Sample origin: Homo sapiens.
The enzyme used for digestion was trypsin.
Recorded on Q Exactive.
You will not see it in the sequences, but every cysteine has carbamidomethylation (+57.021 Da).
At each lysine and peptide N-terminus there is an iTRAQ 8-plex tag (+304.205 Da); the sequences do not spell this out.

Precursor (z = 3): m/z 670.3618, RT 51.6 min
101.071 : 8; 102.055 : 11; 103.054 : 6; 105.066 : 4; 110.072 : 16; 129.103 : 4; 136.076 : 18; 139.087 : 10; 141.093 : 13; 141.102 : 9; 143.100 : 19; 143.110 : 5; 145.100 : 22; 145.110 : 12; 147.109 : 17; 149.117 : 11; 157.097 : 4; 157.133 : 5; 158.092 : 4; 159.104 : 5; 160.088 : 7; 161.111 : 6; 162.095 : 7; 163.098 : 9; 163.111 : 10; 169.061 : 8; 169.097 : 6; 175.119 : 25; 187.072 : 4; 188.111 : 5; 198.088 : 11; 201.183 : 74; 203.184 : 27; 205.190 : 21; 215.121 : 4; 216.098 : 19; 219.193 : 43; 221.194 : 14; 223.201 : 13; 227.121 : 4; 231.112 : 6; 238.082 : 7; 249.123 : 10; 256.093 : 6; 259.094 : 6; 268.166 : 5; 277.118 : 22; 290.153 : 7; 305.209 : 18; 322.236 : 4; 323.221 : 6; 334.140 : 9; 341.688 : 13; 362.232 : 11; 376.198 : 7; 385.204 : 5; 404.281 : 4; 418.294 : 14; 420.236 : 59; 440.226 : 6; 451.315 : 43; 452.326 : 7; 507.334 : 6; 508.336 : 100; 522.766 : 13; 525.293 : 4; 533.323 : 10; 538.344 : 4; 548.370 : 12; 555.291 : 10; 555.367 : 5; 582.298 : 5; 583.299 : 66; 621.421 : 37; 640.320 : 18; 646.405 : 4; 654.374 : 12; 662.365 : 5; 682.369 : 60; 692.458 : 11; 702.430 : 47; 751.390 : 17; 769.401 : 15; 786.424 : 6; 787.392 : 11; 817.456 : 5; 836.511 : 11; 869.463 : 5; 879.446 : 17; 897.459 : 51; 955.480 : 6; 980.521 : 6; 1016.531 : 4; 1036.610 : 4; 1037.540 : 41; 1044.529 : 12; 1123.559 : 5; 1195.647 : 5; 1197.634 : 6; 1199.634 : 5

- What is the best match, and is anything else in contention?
  1. DYVSQFEGSALGK	0.99

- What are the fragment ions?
  immonium Q 101.071, immonium E 102.055, immonium Y 136.076, GSA-H2O internal 198.088, GSA internal 216.098, cleaved tag 305.209, FEG internal 334.140, b1 420.236, y1 451.315, y2 508.336, b2 583.299, y3 621.421, a3 654.374, b3 682.369, y4 692.458, b4-H2O 751.390, b4 769.401, y12-H2O++ 786.424, y6 836.511, a5 869.463, b5-H2O 879.446, b5 897.459, a6 1016.531, b6 1044.529

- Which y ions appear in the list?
  y1, y2, y3, y4 and y6.